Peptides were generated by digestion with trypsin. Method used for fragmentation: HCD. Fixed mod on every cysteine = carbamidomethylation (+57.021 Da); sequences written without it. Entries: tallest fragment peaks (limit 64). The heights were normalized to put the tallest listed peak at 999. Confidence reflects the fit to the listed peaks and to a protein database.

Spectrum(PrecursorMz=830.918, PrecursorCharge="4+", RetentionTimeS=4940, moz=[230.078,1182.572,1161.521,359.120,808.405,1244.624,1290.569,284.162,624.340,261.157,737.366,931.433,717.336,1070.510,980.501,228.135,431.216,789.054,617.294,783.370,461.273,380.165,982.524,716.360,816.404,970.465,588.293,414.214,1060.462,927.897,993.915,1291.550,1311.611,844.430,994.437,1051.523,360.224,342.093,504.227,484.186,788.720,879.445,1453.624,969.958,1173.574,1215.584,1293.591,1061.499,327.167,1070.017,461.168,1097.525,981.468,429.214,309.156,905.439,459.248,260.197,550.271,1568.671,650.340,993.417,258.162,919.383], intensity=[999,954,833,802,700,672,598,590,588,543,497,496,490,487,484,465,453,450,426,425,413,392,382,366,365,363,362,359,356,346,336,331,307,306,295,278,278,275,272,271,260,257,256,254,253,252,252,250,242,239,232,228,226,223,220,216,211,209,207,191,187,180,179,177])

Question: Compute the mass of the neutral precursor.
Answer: Using (m/z − 1.00728) × 4, the mass is 3319.643 Da.

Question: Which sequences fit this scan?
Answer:
1. STLEWVQLPQTVEEGEHIFDGSTLYTVNK 0.99

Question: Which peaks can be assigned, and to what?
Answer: 261.16 is y2, 284.16 is b3-H2O, 309.16 is int. PQT-H2O, 327.17 is int. PQT, 360.22 is y3, 414.21 is int. WVQ, 429.21 is int. LEW, 431.22 is b4, 461.27 is y4, 617.29 is b5, 624.34 is y5, 716.36 is b6, 788.72 is y21+++, 789.05 is y21+++ iso1, 844.43 is b7, 905.44 is y16++, 969.96 is y17++, 970.47 is y17++ iso1, 982.52 is y9, 1061.50 is y19-NH3++, 1070.02 is y19++, 1070.51 is y19++ iso1, 1173.57 is y21-H2O++, 1182.57 is y21++, 1244.62 is y11
Apparently also in the isolation window: DNEFMTADNYETEDVEEFHR (3+, m/z 831.01): 230.08 is b2, 359.12 is b3, 459.25 is y3, 588.29 is y4, 717.34 is y5, 816.40 is y6, 931.43 is y7, 1161.52 is y9, 1290.57 is y10, 1453.62 is y11